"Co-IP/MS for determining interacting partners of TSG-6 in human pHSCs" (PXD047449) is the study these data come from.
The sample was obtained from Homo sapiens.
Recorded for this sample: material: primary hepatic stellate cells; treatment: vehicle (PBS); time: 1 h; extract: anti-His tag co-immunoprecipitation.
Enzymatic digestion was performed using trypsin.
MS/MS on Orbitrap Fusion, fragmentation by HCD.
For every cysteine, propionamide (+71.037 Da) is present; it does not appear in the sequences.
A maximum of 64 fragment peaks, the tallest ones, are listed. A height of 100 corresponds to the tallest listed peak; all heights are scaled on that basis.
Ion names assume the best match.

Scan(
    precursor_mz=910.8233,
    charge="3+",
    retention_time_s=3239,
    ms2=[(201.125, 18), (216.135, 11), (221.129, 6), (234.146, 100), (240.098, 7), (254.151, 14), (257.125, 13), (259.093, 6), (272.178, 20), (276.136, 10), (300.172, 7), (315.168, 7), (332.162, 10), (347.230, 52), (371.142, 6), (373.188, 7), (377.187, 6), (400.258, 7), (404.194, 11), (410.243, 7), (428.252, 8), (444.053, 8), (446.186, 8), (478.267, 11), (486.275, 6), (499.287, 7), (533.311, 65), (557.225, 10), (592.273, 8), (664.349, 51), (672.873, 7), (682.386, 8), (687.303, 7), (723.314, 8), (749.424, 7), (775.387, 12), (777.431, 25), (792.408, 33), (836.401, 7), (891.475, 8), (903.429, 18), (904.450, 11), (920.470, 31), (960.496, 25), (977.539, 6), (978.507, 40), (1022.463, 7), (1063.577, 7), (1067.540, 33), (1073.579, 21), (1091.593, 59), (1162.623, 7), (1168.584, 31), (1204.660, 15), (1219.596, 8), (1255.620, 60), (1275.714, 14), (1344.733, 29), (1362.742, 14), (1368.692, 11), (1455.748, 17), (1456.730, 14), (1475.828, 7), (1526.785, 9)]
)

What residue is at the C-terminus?
Lysine [K].

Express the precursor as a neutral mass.
2729.448 Da, from (m/z − 1.00728) × 3.

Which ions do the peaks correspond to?
y(2) at 234.146; y(4) at 533.311; y(10) at 1255.620; b(10) at 1091.593; y(3) at 347.230; b(5) at 664.349; b(9) at 978.507; y(8) at 1067.540; y(6) at 792.408; y(9) at 1168.584; y(7) at 920.470; b(13)-H2O at 1344.733; b(6) at 777.431; b(9)-H2O at 960.496; b(10)-H2O at 1073.579; internal WI-CO at 272.178; internal SI at 201.125; y(12) at 1455.748; b(12) at 1275.714; b(13) at 1362.742; internal QQ at 257.125; y(6)-NH3 at 775.387; b(4) at 478.267; y(2)-H2O at 216.135; internal FQQ at 404.194; y(11) at 1368.692; internal FQ at 276.136; y(13) at 1526.785; internal QMW at 446.186; b(8) at 891.475; internal WI at 300.172; b(14) at 1475.828; internal SVW at 373.188; b(13)-H2O 2+ at 672.873; internal IGGS at 315.168; internal SVWI at 486.275

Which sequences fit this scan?
KYSVWIGGSILASLSTFQQMWISK [very strong, 99%]

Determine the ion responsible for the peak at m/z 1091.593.
The identity of the m/z 1091.593 peak is b(10): the first 10 residues (KYSVWIGGSI), charge 1+.

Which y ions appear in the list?
y2, y3, y4, y6, y7, y8, y9, y10, y11, y12 and y13.

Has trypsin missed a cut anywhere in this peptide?
The peptide has 1, after K1.

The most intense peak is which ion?
Assignment for m/z 234.146: y(2), i.e. the last 2 residues (SK), charge 1+.